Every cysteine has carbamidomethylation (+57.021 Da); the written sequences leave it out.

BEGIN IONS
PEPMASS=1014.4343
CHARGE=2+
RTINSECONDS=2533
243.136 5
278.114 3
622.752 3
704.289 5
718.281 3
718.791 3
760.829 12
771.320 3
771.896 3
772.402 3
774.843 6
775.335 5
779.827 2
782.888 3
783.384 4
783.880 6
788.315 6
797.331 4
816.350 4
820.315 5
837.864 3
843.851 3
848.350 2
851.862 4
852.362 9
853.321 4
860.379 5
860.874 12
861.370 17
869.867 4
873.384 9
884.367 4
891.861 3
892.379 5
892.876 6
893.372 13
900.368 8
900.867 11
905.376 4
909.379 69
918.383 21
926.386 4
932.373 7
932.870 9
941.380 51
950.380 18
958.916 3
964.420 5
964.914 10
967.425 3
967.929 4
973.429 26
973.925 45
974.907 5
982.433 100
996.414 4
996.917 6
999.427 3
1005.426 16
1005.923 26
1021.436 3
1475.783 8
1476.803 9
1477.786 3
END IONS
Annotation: nothing assigned
Assignment: unknown

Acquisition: Organism: Homo sapiens. Sample conditions: strain: HEK293T; material: cells; genotype: overexpression of Flag-tagged human RIPK1; treatment: anti-Flag pull-down of Flag-RIPK1; extract: anti-Flag immunoprecipitate, in-gel tryptic digest. Digested with trypsin. MS/MS on Orbitrap Fusion, fragmentation by HCD.